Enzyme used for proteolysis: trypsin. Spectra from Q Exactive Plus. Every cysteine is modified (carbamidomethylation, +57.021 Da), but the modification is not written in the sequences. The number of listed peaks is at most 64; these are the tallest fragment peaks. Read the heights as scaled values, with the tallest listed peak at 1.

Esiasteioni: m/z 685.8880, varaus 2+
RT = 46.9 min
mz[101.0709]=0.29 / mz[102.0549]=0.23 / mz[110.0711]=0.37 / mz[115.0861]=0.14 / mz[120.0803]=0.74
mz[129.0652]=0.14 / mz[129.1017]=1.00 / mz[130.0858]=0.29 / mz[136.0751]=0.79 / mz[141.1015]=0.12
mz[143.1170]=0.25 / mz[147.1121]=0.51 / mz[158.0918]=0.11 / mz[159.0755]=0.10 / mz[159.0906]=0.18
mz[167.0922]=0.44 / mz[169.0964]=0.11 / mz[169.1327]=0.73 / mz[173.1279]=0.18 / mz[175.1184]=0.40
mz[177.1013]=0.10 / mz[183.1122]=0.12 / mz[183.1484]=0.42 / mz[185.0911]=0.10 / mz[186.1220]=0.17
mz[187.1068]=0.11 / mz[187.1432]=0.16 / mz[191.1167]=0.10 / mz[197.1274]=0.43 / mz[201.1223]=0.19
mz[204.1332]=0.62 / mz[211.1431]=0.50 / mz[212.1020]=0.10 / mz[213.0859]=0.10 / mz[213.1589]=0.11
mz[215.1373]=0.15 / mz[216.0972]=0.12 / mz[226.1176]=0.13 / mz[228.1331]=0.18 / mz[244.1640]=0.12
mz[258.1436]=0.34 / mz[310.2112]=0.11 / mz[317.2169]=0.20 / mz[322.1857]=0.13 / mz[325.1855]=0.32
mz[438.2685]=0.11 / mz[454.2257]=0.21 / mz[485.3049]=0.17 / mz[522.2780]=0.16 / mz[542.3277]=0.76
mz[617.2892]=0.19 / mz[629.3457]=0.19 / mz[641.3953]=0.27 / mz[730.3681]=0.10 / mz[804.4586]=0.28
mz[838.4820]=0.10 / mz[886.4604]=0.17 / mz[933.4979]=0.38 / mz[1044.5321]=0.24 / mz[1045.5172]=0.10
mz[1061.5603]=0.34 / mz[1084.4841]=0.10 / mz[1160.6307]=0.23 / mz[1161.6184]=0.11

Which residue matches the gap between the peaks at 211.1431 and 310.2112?
Spacing 99.0681 -> valine (V), residue mass 99.0684.

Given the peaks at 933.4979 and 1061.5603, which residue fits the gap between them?
Peak-to-peak difference 128.0624; matches glutamine (Q), residue mass 128.0586.

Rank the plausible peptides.
- IPVQEYVGPALGK (prob. 99%)

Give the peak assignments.
mz,ion
101.0709,immonium Q
102.0549,immonium E
129.1017,y1-H2O
130.0858,y1-NH3
136.0751,immonium Y
141.1015,internal PA-CO
147.1121,y1
169.0964,internal PA
169.1327,internal PV-CO
183.1484,a2
186.1220,y2-H2O
187.1068,y2-NH3
197.1274,internal PV
204.1332,y2
211.1431,b2
226.1176,internal GPA
228.1331,internal VQ
310.2112,b3
317.2169,y3
325.1855,internal PVQ
438.2685,b4
454.2257,internal PVQE
485.3049,y5
522.2780,y10-H2O 2+
542.3277,y6
617.2892,internal PVQEY
629.3457,y12 2+
641.3953,y7
730.3681,b6
804.4586,y8
886.4604,b8
933.4979,y9
1044.5321,y10-NH3
1061.5603,y10
1160.6307,y11